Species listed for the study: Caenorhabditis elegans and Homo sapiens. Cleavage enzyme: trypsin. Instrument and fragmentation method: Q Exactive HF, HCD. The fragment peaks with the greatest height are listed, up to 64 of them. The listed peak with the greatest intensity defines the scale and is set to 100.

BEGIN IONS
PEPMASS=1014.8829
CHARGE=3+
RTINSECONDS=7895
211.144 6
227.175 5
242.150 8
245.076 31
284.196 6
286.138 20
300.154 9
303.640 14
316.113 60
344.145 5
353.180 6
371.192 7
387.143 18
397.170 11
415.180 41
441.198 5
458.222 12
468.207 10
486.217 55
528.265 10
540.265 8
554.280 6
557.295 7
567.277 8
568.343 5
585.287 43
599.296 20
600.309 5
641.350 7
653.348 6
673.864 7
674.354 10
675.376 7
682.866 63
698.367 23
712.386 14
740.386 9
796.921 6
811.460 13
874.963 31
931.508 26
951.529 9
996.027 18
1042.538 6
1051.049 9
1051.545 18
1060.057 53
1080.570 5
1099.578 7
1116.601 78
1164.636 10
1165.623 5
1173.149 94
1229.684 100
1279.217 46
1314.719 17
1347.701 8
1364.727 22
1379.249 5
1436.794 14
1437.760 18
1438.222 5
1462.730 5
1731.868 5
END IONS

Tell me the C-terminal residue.
The residue is arginine (R).

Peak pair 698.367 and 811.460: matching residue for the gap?
The spacing comes out at 113.093. That corresponds to leucine or isoleucine (L/I), residue mass 113.084.

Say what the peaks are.
227.175 is internal IL, 242.150 is internal LQ, 245.076 is internal DE, 284.196 is internal AVI, 286.138 is b(3), 300.154 is internal EAV, 316.113 is internal DEA, 344.145 is internal VDE, 353.180 is internal LQE-H2O, 371.192 is internal LQE, 397.170 is b(4)-H2O, 415.180 is b(4), 458.222 is a(5), 468.207 is b(5)-H2O, 486.217 is b(5), 557.295 is y(5)-NH3, 567.277 is b(6)-H2O, 585.287 is b(6), 673.864 is y(11)-H2O 2+, 674.354 is y(11)-NH3 2+, 675.376 is y(6), 682.866 is y(11) 2+, 698.367 is b(7), 740.386 is y(12) 2+, 796.921 is y(13) 2+, 811.460 is b(8), 874.963 is y(15) 2+, 931.508 is y(16) 2+, 951.529 is y(8), 996.027 is y(17) 2+, 1051.049 is y(18)-H2O 2+, 1051.545 is y(18)-NH3 2+, 1060.057 is y(18) 2+, 1080.570 is y(9), 1116.601 is y(19) 2+, 1173.149 is y(20) 2+, 1229.684 is y(21) 2+, 1279.217 is y(22) 2+, 1314.719 is y(23) 2+, 1347.701 is y(11)-NH3, 1364.727 is y(11), 1379.249 is y(24) 2+, 1462.730 is y(12)-NH3

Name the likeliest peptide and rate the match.
AVDEAVILLQEIGVLDQREYLTTLGQR (confidence 99%)

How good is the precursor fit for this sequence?
m/z calculated: 1014.8872. Resulting error: -4.2 ppm.

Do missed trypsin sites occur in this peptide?
Missed cleavages: 1; C-terminal to R18.

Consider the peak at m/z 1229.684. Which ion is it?
Identity of m/z 1229.684: y(21) 2+ - the last 21 residues (ILLQEIGVLDQREYLTTLGQR), charge 2+.